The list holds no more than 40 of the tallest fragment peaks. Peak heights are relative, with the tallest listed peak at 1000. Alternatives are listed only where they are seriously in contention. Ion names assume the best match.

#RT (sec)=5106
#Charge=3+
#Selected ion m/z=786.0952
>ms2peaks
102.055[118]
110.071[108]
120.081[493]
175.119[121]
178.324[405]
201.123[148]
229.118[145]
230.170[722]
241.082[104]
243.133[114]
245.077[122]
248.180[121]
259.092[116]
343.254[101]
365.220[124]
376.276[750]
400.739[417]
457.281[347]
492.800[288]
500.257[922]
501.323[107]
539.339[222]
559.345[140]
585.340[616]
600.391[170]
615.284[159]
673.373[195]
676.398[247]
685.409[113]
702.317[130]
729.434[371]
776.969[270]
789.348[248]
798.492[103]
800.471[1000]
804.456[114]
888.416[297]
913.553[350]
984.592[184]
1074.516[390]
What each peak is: y1+ +R at 175.119; y5+ at 500.257; y6+ +N[+0.9840] at 615.284; y7+ +S at 702.317; y8+ +S at 789.348; y9+ +V at 888.416; y11+ +SV at 1074.516; b1+ +[+229.1629]-L at 343.254; b3+ +SA at 501.323; b4+ +V at 600.391; b5+ +E at 729.434; b6+ +A at 800.471; b7+ +I at 913.553; b8+ +A at 984.592; int(IS) at 201.123; int(VE) at 229.118; immonium E at 102.055; tag ion at 230.170
Call: [+229.1629]-LSAVEAIANAISVVSSN[+0.9840]GPGNR
Confidence in the match: confident, 98%
Modifications: a TMT 6/10/11-plex tag on the N-terminus and deamidation on N17 | Formula: C97[13C]4H171N28[15N]O35 | Share of listed intensity explained: 51% | Cleavages seen: 14 of 21 | Measured neutral mass: 2355.264 Da | Order taken from the database: S2-A3, N9-I11, S12-V13, G18-N21

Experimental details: This one is from Mus musculus. Conditions of this sample: strain: C57BL/6J; material: quadriceps muscle; extract: TiO2 phosphopeptide enrichment (acetyl-lysine flow-through); sex: male; mixed groups: young, aged, aged + Corylin, pooled reference. Proteins were subjected to digestion with trypsin. The instrument used was Orbitrap Fusion Lumos.